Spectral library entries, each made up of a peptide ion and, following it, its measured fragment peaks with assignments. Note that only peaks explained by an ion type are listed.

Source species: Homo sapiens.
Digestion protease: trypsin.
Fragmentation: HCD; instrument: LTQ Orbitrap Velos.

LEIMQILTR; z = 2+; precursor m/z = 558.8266
243.133/100 "b2", 215.139/93 "a2", 761.432/80 "y6", 874.517/77 "y7",
630.392/46 "y5", 175.119/41 "y1", 502.334/27 "y4", 373.189/23 "internal IMQ",
1003.560/18 "y8", 260.105/18 "internal MQ", 389.250/17 "y3", 217.136/15 "internal IM-CO",
276.166/11 "y2", 102.055/11 "immonium E", 356.216/9 "b3", 613.365/8 "y5-NH3",
259.140/8 "y2-NH3", 372.221/8 "y3-NH3", 104.053/7 "immonium M", 158.092/7 "y1-NH3",
101.071/6 "immonium Q", 985.547/4 "y8-H2O", 245.132/4 "internal IM", 242.150/4 "internal QI",
486.270/4 "internal IMQI", 612.383/4 "y5-H2O", 744.408/3 "y6-NH3", 214.153/3 "internal QI-CO",
227.176/3 "internal IL"
Reliability: almost certain